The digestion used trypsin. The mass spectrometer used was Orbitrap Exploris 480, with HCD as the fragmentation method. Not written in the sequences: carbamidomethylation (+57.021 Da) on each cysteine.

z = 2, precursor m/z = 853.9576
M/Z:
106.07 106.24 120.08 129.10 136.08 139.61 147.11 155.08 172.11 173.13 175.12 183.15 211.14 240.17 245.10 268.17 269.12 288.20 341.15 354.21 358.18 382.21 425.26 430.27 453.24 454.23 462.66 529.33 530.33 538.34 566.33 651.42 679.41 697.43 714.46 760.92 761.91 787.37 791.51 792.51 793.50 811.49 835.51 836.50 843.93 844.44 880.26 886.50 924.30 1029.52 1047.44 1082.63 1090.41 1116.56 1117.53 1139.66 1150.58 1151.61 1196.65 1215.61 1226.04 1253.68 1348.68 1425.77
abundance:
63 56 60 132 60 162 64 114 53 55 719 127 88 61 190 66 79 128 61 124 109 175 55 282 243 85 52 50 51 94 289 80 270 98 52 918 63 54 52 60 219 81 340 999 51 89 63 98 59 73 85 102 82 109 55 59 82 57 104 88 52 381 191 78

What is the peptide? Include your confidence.
GEPGIGGGPVGDALIEIR
Confidence: 0.99
Alternative assignments: -

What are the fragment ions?
175.12  y1
288.20  y2
530.33  y4
714.46  y6
886.50  y8
1082.63  y10
1139.66  y11
1196.65  y12
1253.68  y13
760.92  y16^2+
341.15  b4
454.23  b5
697.43  y6-17
268.17  int PGI
269.12  int GGGP
382.21  int PGIGG

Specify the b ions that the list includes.
b4 and b5.

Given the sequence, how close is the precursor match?
Referenced to the computed m/z of 853.9572, the error is +0.4 ppm.